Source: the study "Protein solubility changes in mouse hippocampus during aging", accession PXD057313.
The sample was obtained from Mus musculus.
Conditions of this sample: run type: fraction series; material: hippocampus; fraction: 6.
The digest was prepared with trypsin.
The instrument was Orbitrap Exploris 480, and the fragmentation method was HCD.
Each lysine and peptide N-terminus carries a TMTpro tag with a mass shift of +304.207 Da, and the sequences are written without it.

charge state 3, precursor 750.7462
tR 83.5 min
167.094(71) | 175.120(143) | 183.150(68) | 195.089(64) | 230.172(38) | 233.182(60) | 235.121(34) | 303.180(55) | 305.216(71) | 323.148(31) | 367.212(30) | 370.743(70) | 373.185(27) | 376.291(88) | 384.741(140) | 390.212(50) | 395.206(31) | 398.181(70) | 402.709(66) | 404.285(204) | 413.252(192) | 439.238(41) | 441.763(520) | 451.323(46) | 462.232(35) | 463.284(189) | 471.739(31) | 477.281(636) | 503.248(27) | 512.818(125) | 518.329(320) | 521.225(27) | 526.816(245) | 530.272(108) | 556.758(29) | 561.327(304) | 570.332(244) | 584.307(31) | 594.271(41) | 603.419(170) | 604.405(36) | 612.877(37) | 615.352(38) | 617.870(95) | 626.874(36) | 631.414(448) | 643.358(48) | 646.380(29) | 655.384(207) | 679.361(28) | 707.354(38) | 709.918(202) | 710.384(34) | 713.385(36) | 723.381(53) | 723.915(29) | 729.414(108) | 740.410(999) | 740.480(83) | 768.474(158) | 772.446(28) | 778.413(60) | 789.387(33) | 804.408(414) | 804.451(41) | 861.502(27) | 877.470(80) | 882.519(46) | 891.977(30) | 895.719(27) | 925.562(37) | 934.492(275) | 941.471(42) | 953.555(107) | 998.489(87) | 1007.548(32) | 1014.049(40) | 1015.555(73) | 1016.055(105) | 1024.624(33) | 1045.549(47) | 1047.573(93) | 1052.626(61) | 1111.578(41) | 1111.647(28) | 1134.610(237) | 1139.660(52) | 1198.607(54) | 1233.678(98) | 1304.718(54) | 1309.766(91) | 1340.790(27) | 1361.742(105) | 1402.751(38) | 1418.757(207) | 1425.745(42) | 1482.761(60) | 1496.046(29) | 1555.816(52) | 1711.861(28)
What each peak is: 175.120: y(1), 303.180: y(3), 390.212: y(4), 594.271: y(6), 707.354: y(7), 804.408: y(8), 402.709: y(8)^2, 941.471: y(9), 998.489: y(10), 1111.578: y(11), 1198.607: y(12), 1425.745: y(15), 1482.761: y(16), 404.285: b(1), 518.329: b(2), 631.414: b(3), 768.474: b(4), 384.741: b(4)^2, 413.252: b(5)^2, 882.519: b(6), 441.763: b(6)^2, 953.555: b(7), 477.281: b(7)^2, 1052.626: b(8), 526.816: b(8)^2, 1139.660: b(9), 570.332: b(9)^2, 626.874: b(10)^2, 1309.766: b(11), 655.384: b(11)^2, 723.915: b(12)^2, 772.446: b(13)^2, 373.185: y(4)-17, 530.272: y(6)-64, 643.358: y(7)-64, 740.410: y(8)-64, 877.470: y(9)-64, 462.232: y(9)-18^2, 934.492: y(10)-64, 1047.573: y(11)-64, 1134.610: y(12)-64, 1233.678: y(13)-64, 1304.718: y(14)-64, 1361.742: y(15)-64, 1418.757: y(16)-64, 1555.816: y(17)-64, 561.327: b(9)-18^2, 617.870: b(10)-18^2, 646.380: b(11)-18^2, 376.291: a(1), 603.419: a(3), 740.480: a(4), 925.562: a(7), 1024.624: a(8), 729.414: p-64^3, 167.094: int HG-28, 195.089: int HG, 235.121: int HP, 323.148: int HGGA, 395.206: int SLGH, 305.216: tag ion
Best candidate: VNIHGGAVSLGHPIGM(+15.99)SGAR
Confidence: high
Mods: oxidation on M16
Molecular formula: C90[13C]7H161N29[15N]2O28S
Theoretical neutral mass: 2249.2024 Da
Mass error: +6.4 ppm
Intensity explained: 81%
Cleavages seen: 17 of 19
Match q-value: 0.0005
Measured neutral mass: 2249.217 Da
Residues the ladder does not order: G15-M16, G18-A19